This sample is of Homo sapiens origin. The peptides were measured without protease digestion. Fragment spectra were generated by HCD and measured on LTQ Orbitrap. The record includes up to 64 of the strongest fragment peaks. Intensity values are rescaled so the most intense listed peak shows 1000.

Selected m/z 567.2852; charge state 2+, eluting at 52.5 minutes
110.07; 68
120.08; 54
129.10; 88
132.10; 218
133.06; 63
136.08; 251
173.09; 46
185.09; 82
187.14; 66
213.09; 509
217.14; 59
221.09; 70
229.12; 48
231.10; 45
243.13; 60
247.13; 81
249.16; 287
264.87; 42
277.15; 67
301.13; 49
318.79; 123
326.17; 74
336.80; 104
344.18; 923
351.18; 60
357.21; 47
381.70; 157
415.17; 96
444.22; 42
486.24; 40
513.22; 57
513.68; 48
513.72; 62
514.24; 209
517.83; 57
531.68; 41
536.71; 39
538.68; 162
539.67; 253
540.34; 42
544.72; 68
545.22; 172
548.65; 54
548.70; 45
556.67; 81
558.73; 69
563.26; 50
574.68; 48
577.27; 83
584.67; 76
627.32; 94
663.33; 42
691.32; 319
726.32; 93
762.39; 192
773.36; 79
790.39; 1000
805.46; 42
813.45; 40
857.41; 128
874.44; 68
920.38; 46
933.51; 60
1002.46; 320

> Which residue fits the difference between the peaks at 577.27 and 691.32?
Observed difference: 114.05. Matching residue: asparagine (N). Residue mass: 114.04.

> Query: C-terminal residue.
That is leucine or isoleucine (L/I).

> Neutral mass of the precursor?
A neutral mass of 1132.556 Da follows from (m/z − 1.00728) × 2.

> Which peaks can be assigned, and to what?
y1 +L 132.10 | y2 +D 247.13 | y3 +P 344.18 | y7 857.41 | b2 +YL 277.15 | b4 +YH 577.27 | b5 +N 691.32 | b6 +V 790.39 | b7++ +P 444.22 | b8 +D 1002.46 | y2-H2O 229.12 | y3-H2O 326.17 | b6-NH3 773.36 | a2 249.16 | a5 663.33 | a6 762.39 | int PD-CO 185.09 | int PD 213.09 | int YH 301.13 | int HNV 351.18 | int YHN 415.17 | int YHNV 514.24 | imm H 110.07 | imm Y 136.08

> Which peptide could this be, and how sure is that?
1. YLYHNVPDL (high, 99%)